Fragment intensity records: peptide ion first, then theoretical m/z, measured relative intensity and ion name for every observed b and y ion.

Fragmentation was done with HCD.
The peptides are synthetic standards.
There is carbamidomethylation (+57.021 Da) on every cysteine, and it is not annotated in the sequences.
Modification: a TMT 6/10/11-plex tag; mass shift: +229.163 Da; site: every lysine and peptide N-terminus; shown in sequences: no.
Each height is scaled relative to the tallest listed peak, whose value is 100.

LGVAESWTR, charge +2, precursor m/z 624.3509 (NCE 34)
<pre>
    175.119 | 100 y1
    276.167 | 11 y2
    343.254 | 81 b1
    400.276 | 32 b2
    462.246 | 7 y3
    499.344 | 42 b3
    549.278 | 93 y4
    570.381 | 34 b4
    678.321 | 8 y5
    699.424 | 83 b5
    749.358 | 25 y6
    786.456 | 60 b6
    848.426 | 10 y7
    905.448 | 72 y8
    972.535 | 18 b7
    1073.583 | 22 b8
</pre>

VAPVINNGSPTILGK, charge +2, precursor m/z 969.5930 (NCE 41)
<pre>
    329.239 | 100 b1
    376.276 | 23 y1
    400.276 | 80 b2
    433.297 | 49 y2
    497.328 | 16 b3
    546.381 | 35 y3
    596.397 | 34 b4
    659.465 | 11 y4
    709.481 | 11 b5
    760.513 | 3 y5
    823.524 | 5 b6
    857.566 | 25 y6
    937.567 | 3 b7
    944.598 | 4 y7
    994.588 | 2 b8
    1001.619 | 5 y8
    1081.620 | 4 b9
    1115.662 | 3 y9
    1229.705 | 3 y10
    1279.721 | 1 b11
    1342.789 | 1 y11
</pre>

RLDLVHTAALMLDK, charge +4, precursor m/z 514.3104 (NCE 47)
<pre>
    193.639 | 2 b1^2
    307.695 | 56 b3^2
    321.869 | 41 b6^3
    355.552 | 31 b7^3
    364.237 | 38 b4^2
    376.276 | 94 y1
    379.231 | 9 b8^3
    386.271 | 5 b1
    402.910 | 4 b9^3
    413.771 | 73 b5^2
    482.301 | 100 b6^2
    491.303 | 86 y2
    499.355 | 2 b2
    532.824 | 31 b7^2
    568.343 | 44 b8^2
    603.861 | 25 b9^2
    604.387 | 57 y3
    614.382 | 25 b3
    660.404 | 1 b10^2
    727.466 | 19 b4
    735.427 | 12 y4
    826.535 | 26 b5
    963.594 | 2 b6
</pre>

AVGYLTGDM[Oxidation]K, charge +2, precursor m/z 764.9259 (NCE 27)
<pre>
    301.207 | 6 b1
    376.276 | 2 y1
    400.276 | 7 b2
    457.297 | 2 b3
    523.311 | 10 y2
    620.361 | 3 b4
    695.360 | 2 y4
    733.445 | 100 b5
    796.407 | 2 y5
    834.492 | 1 b6
    909.491 | 1 y6
    1006.541 | 5 b8
    1129.576 | 2 y8
</pre>

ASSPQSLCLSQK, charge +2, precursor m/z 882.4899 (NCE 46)
<pre>
    301.207 | 100 b1
    376.276 | 54 y1
    388.239 | 89 b2
    475.271 | 82 b3
    504.334 | 21 y2
    572.324 | 3 b4
    591.366 | 41 y3
    700.383 | 36 b5
    704.450 | 13 y4
    787.415 | 32 b6
    864.481 | 14 y5
    900.499 | 10 b7
    977.565 | 3 y6
    1060.529 | 10 b8
    1064.597 | 5 y7
    1289.708 | 2 y9
</pre>

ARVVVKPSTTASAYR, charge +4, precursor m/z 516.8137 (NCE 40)
<pre>
    175.119 | 100 y1
    229.158 | 52 b2^2
    248.629 | 1 y4^2
    278.692 | 6 b3^2
    301.207 | 9 b1
    328.226 | 10 b4^2
    338.182 | 13 y2
    371.262 | 13 b6^3
    377.760 | 8 b5^2
    403.613 | 3 b7^3
    409.219 | 17 y3
    432.624 | 9 b8^3
    457.308 | 23 b2
    466.306 | 12 b9^3
    477.238 | 5 y9^2
    496.251 | 50 y4
    499.989 | 28 b10^3
    523.668 | 32 b11^3
    552.678 | 38 b12^3
    556.389 | 24 b6^2
    567.289 | 50 y5
    576.357 | 10 b13^3
    630.712 | 13 b14^3
    648.432 | 5 b8^2
    655.867 | 21 y10^2
    668.336 | 38 y6
    698.956 | 8 b9^2
    705.401 | 15 y11^2
    749.479 | 14 b10^2
    754.514 | 21 b5
    754.935 | 11 y12^2
    769.384 | 24 y7
    784.998 | 15 b11^2
    804.470 | 8 y13^2
    828.514 | 16 b12^2
    856.416 | 30 y8
    864.033 | 4 b13^2
    953.469 | 77 y9
</pre>

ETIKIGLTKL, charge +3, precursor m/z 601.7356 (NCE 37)
<pre>
    359.213 | 57 b1
    460.260 | 37 b2
    465.805 | 100 b4^2
    489.360 | 26 y2
    522.347 | 65 b5^2
    550.858 | 58 b6^2
    573.345 | 37 b3
    590.407 | 56 y3
    607.400 | 53 b7^2
    615.931 | 51 y7^2
    657.924 | 28 b8^2
    672.473 | 26 y8^2
    703.492 | 22 y4
    722.997 | 81 y9^2
    760.513 | 99 y5
    873.597 | 42 y6
    930.602 | 7 b4
    1043.687 | 8 b5
    1100.708 | 5 b6
</pre>

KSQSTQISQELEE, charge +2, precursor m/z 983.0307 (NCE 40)
<pre>
    148.060 | 2 y1
    277.103 | 1 y2
    559.832 | 100 b6^2
    587.428 | 13 b1
    616.374 | 35 b7^2
    659.890 | 30 b8^2
    674.460 | 4 b2
    723.919 | 16 b9^2
    788.441 | 17 b10^2
    802.519 | 7 b3
    889.551 | 7 b4
    990.598 | 6 b5
    1118.657 | 18 b6
    1231.741 | 5 b7
    1318.773 | 2 b8
</pre>

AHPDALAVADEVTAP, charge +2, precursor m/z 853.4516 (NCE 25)
<pre>
    116.071 | 6 y1
    187.108 | 5 y2
    288.155 | 3 y3
    438.266 | 5 b2
    453.256 | 12 b7^2
    502.790 | 18 b8^2
    538.309 | 12 b9^2
    595.822 | 32 b10^2
    660.343 | 100 b11^2
    709.878 | 63 b12^2
    760.401 | 34 b13^2
    795.920 | 25 b14^2
    834.467 | 5 b6
    905.504 | 6 b7
    1004.573 | 11 b8
    1075.610 | 5 b9
    1190.637 | 3 b10
    1319.679 | 8 b11
    1418.748 | 5 b12
</pre>

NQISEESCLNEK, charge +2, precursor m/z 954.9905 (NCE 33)
<pre>
    344.213 | 60 b1
    376.276 | 91 y1
    472.272 | 100 b2
    505.318 | 36 y2
    585.356 | 81 b3
    619.361 | 40 y3
    672.388 | 27 b4
    732.445 | 16 y4
    801.430 | 33 b5
    892.476 | 17 y5
    930.473 | 35 b6
    979.508 | 37 y6
    1017.505 | 12 b7
    1108.551 | 20 y7
    1177.536 | 10 b8
    1237.593 | 9 y8
    1290.620 | 5 b9
    1324.625 | 31 y9
    1404.663 | 7 b10
    1437.709 | 10 y10
    1533.705 | 5 b11
    1565.768 | 5 y11
</pre>